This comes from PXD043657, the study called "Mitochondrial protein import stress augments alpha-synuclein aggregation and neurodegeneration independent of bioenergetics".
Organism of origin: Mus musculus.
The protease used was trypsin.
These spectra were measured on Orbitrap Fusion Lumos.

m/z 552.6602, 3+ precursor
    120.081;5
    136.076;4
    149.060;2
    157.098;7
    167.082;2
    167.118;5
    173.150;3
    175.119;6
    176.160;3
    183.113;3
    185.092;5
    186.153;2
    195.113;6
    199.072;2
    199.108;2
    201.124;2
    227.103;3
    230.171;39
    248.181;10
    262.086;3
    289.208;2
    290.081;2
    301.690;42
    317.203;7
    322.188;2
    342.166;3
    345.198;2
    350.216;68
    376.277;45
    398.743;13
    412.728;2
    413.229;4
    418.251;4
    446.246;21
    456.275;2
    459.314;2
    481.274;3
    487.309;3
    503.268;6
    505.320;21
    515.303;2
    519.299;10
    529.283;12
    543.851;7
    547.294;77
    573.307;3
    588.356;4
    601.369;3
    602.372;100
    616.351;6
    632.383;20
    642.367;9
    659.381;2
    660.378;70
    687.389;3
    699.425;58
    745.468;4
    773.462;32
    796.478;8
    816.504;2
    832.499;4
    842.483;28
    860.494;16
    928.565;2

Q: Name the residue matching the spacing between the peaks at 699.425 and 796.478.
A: Subtraction gives 97.053, which matches the residue mass of proline (P) (97.053).

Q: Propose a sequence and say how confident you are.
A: (tmt)-SETILSPPPEK(tmt) [0.99]

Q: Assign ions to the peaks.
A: 376.277 [y_1]; 505.320 [y_2]; 602.372 [y_3]; 301.690 [y_3²⁺]; 699.425 [y_4]; 350.216 [y_4²⁺]; 796.478 [y_5]; 398.743 [y_5²⁺]; 317.203 [b_1]; 446.246 [b_2]; 547.294 [b_3]; 660.378 [b_4]; 773.462 [b_5]; 860.494 [b_6]; 487.309 [y_2-H2O]; 529.283 [b_3-H2O]; 642.367 [b_4-H2O]; 842.483 [b_6-H2O]; 289.208 [a_1]; 418.251 [a_2]; 519.299 [a_3]; 632.383 [a_4]; 745.468 [a_5]; 832.499 [a_6]; 157.098 [SP-CO internal]; 167.082 [SP-H2O internal]; 167.118 [PP-CO internal]; 183.113 [LS-H2O internal]; 185.092 [SP internal]; 195.113 [PP internal]; 199.108 [PE-CO internal]; 201.124 [LS internal]; 227.103 [PE internal]; 230.171 [tag ion]

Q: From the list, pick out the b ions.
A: b1, b2, b3, b4, b5 and b6.

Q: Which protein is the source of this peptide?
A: Core histone macro-H2A.2 (Macroh2a2, Q8CCK0), residues 124 to 134.

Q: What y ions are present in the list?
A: y1, y2, y3, y4 and y5.

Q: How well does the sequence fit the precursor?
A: Compared with the calculated m/z (552.6589), the error amounts to +2.4 ppm.